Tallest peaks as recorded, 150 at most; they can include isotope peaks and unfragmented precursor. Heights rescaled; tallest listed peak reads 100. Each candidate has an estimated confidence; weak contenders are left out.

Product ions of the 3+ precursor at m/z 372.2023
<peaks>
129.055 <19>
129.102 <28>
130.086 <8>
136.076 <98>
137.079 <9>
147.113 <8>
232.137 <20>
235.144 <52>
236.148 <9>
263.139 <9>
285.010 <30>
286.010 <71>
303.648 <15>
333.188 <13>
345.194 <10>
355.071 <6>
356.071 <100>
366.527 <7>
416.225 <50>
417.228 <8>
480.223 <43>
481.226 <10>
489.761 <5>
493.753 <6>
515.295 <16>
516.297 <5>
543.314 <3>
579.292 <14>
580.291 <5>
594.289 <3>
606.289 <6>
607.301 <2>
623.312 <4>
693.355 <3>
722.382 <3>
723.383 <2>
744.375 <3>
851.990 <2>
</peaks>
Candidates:
- KIEHDVVM(ox)K [0.90]
Chemical formula: C48H83N13O15S | Explained intensity: 13% | Order taken from the database: I2-E3, V7-M8
Identified fragments:
y1-H2O	129.10
b5-NH3++	303.65
y1	147.11
y1-NH3	130.09
parent-NH3+++	366.53
b5-NH3	606.29
y8++	493.75
b5	623.31
y5-CH4SO	543.31
y6	744.38
b6	722.38
y5	607.30
b6 13C	723.38

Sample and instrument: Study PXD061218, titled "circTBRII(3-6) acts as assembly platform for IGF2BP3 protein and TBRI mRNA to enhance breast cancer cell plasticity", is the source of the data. Source species: Homo sapiens. The sample: strain: MDA-MB-231; material: cell lysate; extract: RNA pull-down with biotinylated antisense probe, on-bead tryptic digest. Protease for the digest: trypsin. The spectra come from Orbitrap Exploris 480, and fragmentation was by HCD.